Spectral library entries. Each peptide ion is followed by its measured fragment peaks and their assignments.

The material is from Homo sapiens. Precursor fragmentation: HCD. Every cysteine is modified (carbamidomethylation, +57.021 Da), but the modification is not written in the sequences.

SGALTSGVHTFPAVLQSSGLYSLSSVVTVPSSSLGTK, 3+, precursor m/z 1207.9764
```text
136.0762 ... 3 [imm. Y]
193.5206 ... 3
216.0981 ... 4 [b3]
242.1495 ... 3 [internal LQ]
268.1636 ... 3 [internal PAV]
305.1819 ... 6 [y3]
329.1826 ... 3 [b4]
342.1426 ... 2
418.2661 ... 3 [y4]
455.2263 ... 2
456.2447 ... 3
505.2983 ... 4 [y5]
569.3315 ... 6
592.3274 ... 4 [y6]
663.3464 ... 4 [b14(2+)]
673.3492 ... 3 [b8]
679.3659 ... 2 [y7]
719.8926 ... 3 [b15(2+)]
758.4041 ... 6 [y8-H2O]
776.4160 ... 100 [y8]
783.9169 ... 3 [b16(2+)]
784.4192 ... 6 [b16(2+) 13C]
810.4156 ... 4 [b9]
819.4177 ... 2
827.4334 ... 6 [b17(2+)]
875.4844 ... 18 [y9]
877.4762 ... 3
890.4589 ... 8 [b19-H2O(2+)]
899.4645 ... 5 [b19(2+)]
899.9689 ... 6 [b19(2+) 13C]
911.4575 ... 5 [b10]
947.4979 ... 3 [b20-NH3(2+)]
956.0078 ... 5 [b20(2+)]
956.5043 ... 8 [b20(2+) 13C]
976.5334 ... 24 [y10]
1037.5265 ... 4 [b21(2+)]
1038.0406 ... 6
1040.5071 ... 3 [b11-H2O]
1058.5281 ... 16 [b11]
1072.5437 ... 4 [b22-NH3(2+)]
1075.6006 ... 34 [y11]
1081.0449 ... 3 [b22(2+)]
1129.0886 ... 4 [b23-NH3(2+)]
1129.5737 ... 3
1137.5902 ... 3 [b23(2+)]
1172.6066 ... 3 [b24-NH3(2+)]
1174.6742 ... 9 [y12]
1181.6117 ... 3
1226.6261 ... 5 [b13]
1261.6995 ... 10 [y13]
1265.6542 ... 4 [b26-NH3(2+)]
1279.6326 ... 3
1325.6898 ... 14 [b14]
1348.7266 ... 14 [y14]
1438.7765 ... 10 [b15]
1439.7747 ... 11 [b15 13C]
1461.8140 ... 4 [y15]
1462.8226 ... 5 [y15 13C]
1548.8569 ... 7 [y16]
1549.8383 ... 7
1566.8286 ... 8 [b16]
1711.8933 ... 4 [y17]
1798.8945 ... 2
1910.9739 ... 4 [b20]
```
Match probability: 99%

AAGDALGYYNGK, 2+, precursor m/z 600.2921
```text
110.0720 ... 28
115.0872 ... 44 [a2]
129.1028 ... 8 [y1-H2O]
136.0761 ... 19 [imm. Y]
143.0820 ... 52 [b2]
157.1340 ... 8 [internal AL-CO]
158.0930 ... 6
175.1196 ... 9
185.1290 ... 8 [internal AL]
200.1035 ... 12 [b3]
204.1350 ... 28 [y2]
217.1341 ... 8
232.1410 ... 47
244.0934 ... 39 [internal AGD]
269.1254 ... 8
270.1086 ... 7
273.1353 ... 17
287.1357 ... 8 [a4]
297.1200 ... 11 [b4-H2O]
301.1262 ... 19
315.0426 ... 6
315.1307 ... 42 [b4]
318.1785 ... 25 [y3]
319.1605 ... 21
341.1458 ... 13
347.1684 ... 18
358.1739 ... 9 [a5]
368.1568 ... 5 [b5-H2O]
382.2096 ... 7
383.1932 ... 11
386.1678 ... 18 [b5]
400.2201 ... 8
410.2043 ... 6
411.1779 ... 10
428.2151 ... 8
454.2306 ... 9
464.2158 ... 13 [y4-NH3]
471.2516 ... 7
478.2094 ... 19
478.5411 ... 7
478.8753 ... 7
481.2420 ... 31 [y4]
482.2273 ... 19
505.2585 ... 6
544.2175 ... 10
593.2361 ... 24
644.3043 ... 13 [y5]
645.2988 ... 7
668.7810 ... 6
684.3027 ... 14 [y6-NH3]
701.3260 ... 100 [y6]
702.3185 ... 65
704.2703 ... 8
717.3074 ... 6
717.8077 ... 6
722.2876 ... 17
797.3874 ... 6 [y7-NH3]
814.4114 ... 45 [y7]
815.4035 ... 31
885.4506 ... 25 [y8]
886.4415 ... 18
1000.4766 ... 9 [y9]
1057.4988 ... 30 [y10]
1058.4911 ... 34
```
Match probability: 99%

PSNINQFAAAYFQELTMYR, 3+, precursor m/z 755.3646
```text
101.0712 ... 11 [imm. Q]
102.0554 ... 6 [imm. E]
110.0717 ... 7
120.0809 ... 100 [imm. F]
129.1022 ... 17
136.0755 ... 99 [imm. Y]
147.1126 ... 5
165.1023 ... 6
169.0969 ... 7
169.1337 ... 6
173.1280 ... 9
175.1189 ... 21 [y1]
197.1278 ... 4 [internal LT-H2O]
200.1391 ... 5 [internal NI-CO]
201.1235 ... 9
207.1121 ... 6
215.1393 ... 6 [internal LT]
226.1547 ... 6
228.1332 ... 4 [internal NI]
244.1656 ... 5
258.1082 ... 7 [internal QE]
276.1344 ... 14 [internal QF]
283.1441 ... 10
299.1369 ... 13 [b3]
321.1548 ... 6 [y2-NH3]
327.6653 ... 7
338.1815 ... 14 [y2]
357.1755 ... 5
401.1982 ... 10
405.1775 ... 5 [internal FQE]
412.2182 ... 11 [b4]
436.7163 ... 22
461.7238 ... 5 [y7-H2O(2+)]
469.2236 ... 16 [y3]
472.2333 ... 12
502.2659 ... 6
526.2611 ... 8 [b5]
570.2701 ... 31 [y4]
637.2939 ... 6 [b6-NH3]
654.3208 ... 21 [b6]
683.3544 ... 30 [y5]
686.3737 ... 5
695.4377 ... 6
700.3621 ... 6
762.4125 ... 5
801.3869 ... 9 [b7]
812.3955 ... 40 [y6]
849.4130 ... 6
855.3998 ... 7 [b8-NH3]
872.4229 ... 11 [b8]
923.4279 ... 10 [y7-NH3]
926.4396 ... 8 [b9-NH3]
936.4742 ... 8
940.4542 ... 39 [y7]
943.4642 ... 14 [b9]
997.4677 ... 7 [b10-NH3]
1014.4993 ... 17 [b10]
1049.5635 ... 6
1087.5232 ... 29 [y8]
1177.5618 ... 6 [b11]
1250.5839 ... 16 [y9]
1321.6102 ... 7
1322.6357 ... 6
1392.6619 ... 5 [y11]
```
Match probability: 99%

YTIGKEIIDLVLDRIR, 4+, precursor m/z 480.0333
```text
119.0487 ... 8
120.0800 ... 2
129.1018 ... 34
136.0752 ... 100 [imm. Y]
143.1169 ... 2
147.0435 ... 2
169.1323 ... 2
175.1183 ... 9 [y1]
185.1632 ... 3
186.1228 ... 20 [internal GK]
187.1433 ... 35 [internal TI-CO]
192.1010 ... 37
197.1272 ... 3 [internal TI-H2O]
201.1222 ... 7 [internal ID-CO]
215.1385 ... 6 [internal TI]
222.6549 ... 16 [y3(2+)]
229.1173 ... 6 [internal ID]
230.0813 ... 2
237.1219 ... 26 [a2]
240.1322 ... 2
247.1056 ... 2 [b2-H2O]
265.1177 ... 12 [b2]
288.2007 ... 2 [y2]
297.1541 ... 2 [internal GKE-H2O]
299.2084 ... 2 [internal IGK]
315.1652 ... 7 [internal GKE]
336.7073 ... 3 [y5(2+)]
386.2424 ... 5 [y6(2+)]
389.2270 ... 2
428.2463 ... 7 [internal IGKE]
437.2616 ... 2
442.7855 ... 44 [y7(2+)]
444.3031 ... 11 [y3]
489.2922 ... 2
494.9708 ... 2 [y12(3+)]
495.6393 ... 2
500.2988 ... 37 [y8(2+)]
513.3348 ... 2
513.9763 ... 2 [y13(3+)]
514.3090 ... 8
541.3281 ... 2
542.2985 ... 6 [y4-NH3]
551.6703 ... 7 [y14(3+)]
552.0029 ... 8 [y14(3+) 13C]
556.8420 ... 26 [y9(2+)]
585.3492 ... 6 [y15(3+)]
596.3746 ... 2
613.3829 ... 18 [y10(2+)]
655.3843 ... 8 [y5-NH3]
656.3757 ... 3
668.8987 ... 6 [y11-H2O(2+)]
672.4221 ... 2
674.3428 ... 2 [b6-H2O]
677.9036 ... 36 [y11(2+)]
692.3602 ... 2 [b6]
741.9442 ... 3 [y12(2+)]
742.4581 ... 2
754.4584 ... 2 [y6-NH3]
761.9485 ... 3 [y13-NH3(2+)]
769.4404 ... 2
770.4626 ... 42 [y13(2+)]
805.4365 ... 2 [b7]
982.5662 ... 3 [y8-NH3]
988.6365 ... 2
```
Match probability: 99%

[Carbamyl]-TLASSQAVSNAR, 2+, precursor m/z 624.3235
```text
101.0715 ... 2 [imm. Q]
110.0718 ... 2
127.0508 ... 2
129.1030 ... 2
136.0764 ... 2
143.1184 ... 3
145.0615 ... 8 [b1]
155.0820 ... 3
157.1342 ... 4 [internal LA-CO]
159.0771 ... 4 [internal AS]
169.0981 ... 3
175.1196 ... 11 [y1]
185.1291 ... 4 [internal LA]
186.1245 ... 4
187.1450 ... 16
212.1400 ... 2
215.1401 ... 11
216.0989 ... 3 [internal SQ]
226.1201 ... 3
232.1126 ... 2
240.1354 ... 85 [b2-H2O]
246.1573 ... 6 [y2]
254.1510 ... 3 [internal LAS-H2O]
258.1461 ... 34 [b2]
272.1619 ... 4 [internal LAS]
286.1776 ... 2
287.1359 ... 3 [internal SQA]
303.1303 ... 2 [internal SSQ]
329.1836 ... 34 [b3]
338.1472 ... 2
343.1739 ... 2 [y3-NH3]
355.1997 ... 2
356.1579 ... 2
360.2002 ... 7 [y3]
364.1975 ... 3 [y7-H2O(2+)]
374.1691 ... 5 [internal ASSQ]
389.1832 ... 2
398.2055 ... 9 [b4-H2O]
407.7133 ... 2 [y8-H2O(2+)]
416.2158 ... 7 [b4]
430.2067 ... 4 [y4-NH3]
445.2065 ... 2
447.2332 ... 38 [y4]
467.2263 ... 2
485.2377 ... 3 [b5-H2O]
546.3021 ... 33 [y5]
617.3399 ... 47 [y6]
702.3466 ... 7 [b7]
728.3710 ... 5 [y7-NH3]
742.3879 ... 12
745.3989 ... 31 [y7]
814.4239 ... 2 [y8-H2O]
815.4037 ... 3 [y8-NH3]
832.4323 ... 48 [y8]
841.4610 ... 2
883.4420 ... 7
889.4545 ... 2
901.4537 ... 5 [y9-H2O]
902.4348 ... 4 [y9-NH3]
919.4650 ... 100 [y9]
972.4908 ... 6 [y10-H2O]
973.4758 ... 3 [y10-NH3]
990.5007 ... 52 [y10]
1103.5839 ... 5 [y11]
```
Match probability: 99%